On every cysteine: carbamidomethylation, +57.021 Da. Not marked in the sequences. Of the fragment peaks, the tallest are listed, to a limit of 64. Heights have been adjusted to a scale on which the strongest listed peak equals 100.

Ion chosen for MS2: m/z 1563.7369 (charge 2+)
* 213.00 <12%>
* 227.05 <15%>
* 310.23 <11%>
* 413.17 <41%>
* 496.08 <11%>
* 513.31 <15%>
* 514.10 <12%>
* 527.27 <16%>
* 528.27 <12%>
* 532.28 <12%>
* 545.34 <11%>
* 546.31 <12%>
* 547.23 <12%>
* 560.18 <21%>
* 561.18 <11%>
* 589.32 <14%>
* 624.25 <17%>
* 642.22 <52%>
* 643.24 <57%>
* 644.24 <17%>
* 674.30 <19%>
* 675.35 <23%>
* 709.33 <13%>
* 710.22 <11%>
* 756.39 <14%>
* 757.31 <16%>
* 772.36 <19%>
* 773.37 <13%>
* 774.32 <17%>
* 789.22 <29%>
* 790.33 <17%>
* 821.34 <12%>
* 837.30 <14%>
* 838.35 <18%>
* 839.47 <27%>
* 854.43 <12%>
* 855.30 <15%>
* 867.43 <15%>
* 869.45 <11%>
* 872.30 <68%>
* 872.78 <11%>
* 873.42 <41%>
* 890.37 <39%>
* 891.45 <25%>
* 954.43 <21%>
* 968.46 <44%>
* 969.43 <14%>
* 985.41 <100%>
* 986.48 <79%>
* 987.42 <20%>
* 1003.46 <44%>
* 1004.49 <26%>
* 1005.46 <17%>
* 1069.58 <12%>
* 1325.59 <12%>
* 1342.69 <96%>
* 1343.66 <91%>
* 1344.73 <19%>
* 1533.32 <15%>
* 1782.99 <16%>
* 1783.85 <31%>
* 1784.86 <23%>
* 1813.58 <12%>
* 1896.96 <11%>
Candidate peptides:
- VQENEDGLILESTENLTGAELNSENDHR | weak, 60%
Peak annotations: 1342.69 [y12], 1343.66 [y12 iso1], 772.36 [b7], 757.31 [y6], 867.43 [b8-H2O], 1325.59 [y12-NH3], 854.43 [y7-NH3]

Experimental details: Species: Nitrosopumilus maritimus SCM1. Recorded for this sample: strain: SCM1; material: whole cells; medium: trace metal clean medium with 1 mM ammonia. Digestion: trypsin. Acquired on Orbitrap Fusion. Fragment m/z values are accurate only to about 0.5.